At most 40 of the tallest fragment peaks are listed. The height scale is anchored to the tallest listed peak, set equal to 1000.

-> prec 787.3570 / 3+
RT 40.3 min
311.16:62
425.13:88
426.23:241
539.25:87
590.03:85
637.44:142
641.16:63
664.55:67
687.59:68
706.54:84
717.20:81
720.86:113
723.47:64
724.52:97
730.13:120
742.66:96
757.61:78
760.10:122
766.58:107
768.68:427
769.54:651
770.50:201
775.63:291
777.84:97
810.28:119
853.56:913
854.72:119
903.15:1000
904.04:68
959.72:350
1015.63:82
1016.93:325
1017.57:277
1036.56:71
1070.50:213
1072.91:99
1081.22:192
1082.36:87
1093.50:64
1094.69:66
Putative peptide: QAQDLVSYQYAGSDEDEKEGK - almost certain
Modifications: none
Precursor mass error: +1.7 ppm
Bond coverage: 10 of 20
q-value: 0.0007
Protein: Methyltransferase domain-containing protein (SAMN02745229_02741, A0A1M5ZVN8)
Protein's organism: Butyrivibrio fibrisolvens
Precursor neutral mass: 2359.049 Da
Order taken from the database: Q1-A2, Y8-Q9, Y10-A11, D14-K21
Ions assigned: [(311.16, "b3-NH3"), (425.13, "b4-H2O"), (426.23, "b4-NH3"), (539.25, "b5-NH3"), (590.03, "b10-H2O++ or y5"), (637.44, "b6-H2O"), (664.55, "y12++"), (706.54, "b13++"), (810.28, "y14++"), (853.56, "y15++"), (903.15, "y16++"), (959.72, "y17++"), (1015.63, "b9-H2O"), (1016.93, "y18++"), (1036.56, "y9"), (1081.22, "y19++"), (1093.50, "y10")]

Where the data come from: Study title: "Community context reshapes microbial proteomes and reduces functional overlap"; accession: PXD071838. Proteins were proteolysed with trypsin. Acquired with CID fragmentation. MS2 resolution: low (0.5 m/z tolerance).